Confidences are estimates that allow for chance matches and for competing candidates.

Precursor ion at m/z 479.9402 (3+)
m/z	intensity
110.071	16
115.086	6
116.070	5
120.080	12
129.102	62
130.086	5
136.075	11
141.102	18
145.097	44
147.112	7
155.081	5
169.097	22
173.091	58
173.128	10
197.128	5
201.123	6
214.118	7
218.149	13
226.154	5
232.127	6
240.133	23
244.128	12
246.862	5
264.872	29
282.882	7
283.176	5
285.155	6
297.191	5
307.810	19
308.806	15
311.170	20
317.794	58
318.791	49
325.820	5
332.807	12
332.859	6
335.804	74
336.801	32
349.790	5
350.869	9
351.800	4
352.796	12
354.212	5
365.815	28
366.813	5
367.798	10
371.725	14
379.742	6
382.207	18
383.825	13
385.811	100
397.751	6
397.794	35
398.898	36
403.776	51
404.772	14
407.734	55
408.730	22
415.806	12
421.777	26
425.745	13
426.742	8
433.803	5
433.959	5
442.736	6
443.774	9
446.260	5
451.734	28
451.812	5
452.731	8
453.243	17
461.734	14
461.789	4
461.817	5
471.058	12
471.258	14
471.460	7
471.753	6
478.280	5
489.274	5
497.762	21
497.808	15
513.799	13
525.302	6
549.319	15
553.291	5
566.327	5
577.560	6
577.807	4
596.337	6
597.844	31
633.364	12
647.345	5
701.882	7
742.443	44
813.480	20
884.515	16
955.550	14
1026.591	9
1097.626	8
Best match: TAAPAAAAAPAKVEAK (almost certain)
PTMs: none
Precursor mass error: +0.0 ppm
Residues the ladder does not order: T1-A2, P10-K12, V13-E14
Fragment ions: y1 147.112 | y2 218.149 | y4 446.260 | y7 742.443 | y7^2 371.725 | y8 813.480 | y9 884.515 | y10 955.550 | y10^2 478.280 | y11 1026.591 | y11^2 513.799 | y12 1097.626 | y12^2 549.319 | y13^2 597.844 | y13^3 398.898 | y14^2 633.364 | b2 173.091 | b3 244.128 | y1-18 129.102 | y1-17 130.086 | y2-17 201.123 | b2-18 155.081 | a2 145.097 | internal AAA 214.118 | internal AAP 240.133 | internal AAAA 285.155 | internal PAK 297.191 | internal AAPA 311.170 | internal PAAAA 382.207 | internal PAAAAA 453.243 | internal PAKVE 525.302 | internal PAKVEA 596.337

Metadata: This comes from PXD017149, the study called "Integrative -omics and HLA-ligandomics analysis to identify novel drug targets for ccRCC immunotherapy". Taxonomy: Homo sapiens. Sample conditions: material: tumor tissue; clinical group: clear cell renal cell carcinoma; extract: HLA class II peptides (Tü39 and L243 immunoprecipitation). The peptides went into the measurement without being digested by a protease. MS instrument: LTQ Orbitrap | fragmentation: HCD.